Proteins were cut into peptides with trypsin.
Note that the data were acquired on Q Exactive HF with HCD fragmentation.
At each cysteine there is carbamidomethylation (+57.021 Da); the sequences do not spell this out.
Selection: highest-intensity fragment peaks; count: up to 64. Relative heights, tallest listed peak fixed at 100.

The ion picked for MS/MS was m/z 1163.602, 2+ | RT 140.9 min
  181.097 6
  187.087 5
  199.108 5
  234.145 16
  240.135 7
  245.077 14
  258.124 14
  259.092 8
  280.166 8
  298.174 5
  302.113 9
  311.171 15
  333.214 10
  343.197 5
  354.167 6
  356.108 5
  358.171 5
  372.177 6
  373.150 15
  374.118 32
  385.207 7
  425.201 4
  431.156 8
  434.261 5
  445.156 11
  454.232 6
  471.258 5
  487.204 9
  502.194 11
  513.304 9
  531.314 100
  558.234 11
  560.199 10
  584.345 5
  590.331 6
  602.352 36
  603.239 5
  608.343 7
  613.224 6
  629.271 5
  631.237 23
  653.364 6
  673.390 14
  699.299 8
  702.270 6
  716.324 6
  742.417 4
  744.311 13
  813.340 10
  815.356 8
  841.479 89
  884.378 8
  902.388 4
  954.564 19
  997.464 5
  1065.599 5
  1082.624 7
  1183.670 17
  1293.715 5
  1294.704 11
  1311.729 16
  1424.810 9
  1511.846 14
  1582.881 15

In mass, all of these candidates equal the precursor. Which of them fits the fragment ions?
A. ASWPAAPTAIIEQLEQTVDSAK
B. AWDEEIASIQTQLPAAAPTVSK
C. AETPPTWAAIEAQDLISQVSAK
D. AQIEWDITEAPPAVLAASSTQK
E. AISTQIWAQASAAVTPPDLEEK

B, peptide AWDEEIASIQTQLPAAAPTVSK. Compare the matched b and y ions: 0 for A, 20 for B, 0 for C, 0 for D and 0 for E.

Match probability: 99%
Assignments: {"internal PT-18": 181.097, "internal PT": 199.108, "y(2)": 234.145, "internal PAA": 240.135, "internal DE": 245.077, "b(2)": 258.124, "internal EE": 259.092, "internal PTV-18": 280.166, "internal PTV": 298.174, "internal WD": 302.113, "internal PAAA": 311.171, "y(3)": 333.214, "internal IQT": 343.197, "internal EEI-18": 354.167, "internal DEE-18": 356.108, "internal QTQ": 358.171, "internal EEI": 372.177, "b(3)": 373.150, "internal DEE": 374.118, "internal PTVS": 385.207, "internal WDE": 431.156, "y(4)": 434.261, "internal IQTQ": 471.258, "internal DEEI": 487.204, "b(4)": 502.194, "y(5)-18": 513.304, "y(5)": 531.314, "internal WDEE": 560.199, "y(6)-18": 584.345, "y(6)": 602.352, "a(5)": 603.239, "b(5)-18": 613.224, "b(5)": 631.237, "y(7)": 673.390, "b(7)": 815.356, "y(9)": 841.479, "b(8)-18": 884.378, "b(8)": 902.388, "y(10)": 954.564, "b(9)-18": 997.464, "y(11)-17": 1065.599, "y(11)": 1082.624, "y(12)": 1183.670, "y(13)-18": 1293.715, "y(13)-17": 1294.704, "y(13)": 1311.729, "y(14)": 1424.810, "y(15)": 1511.846, "y(16)": 1582.881}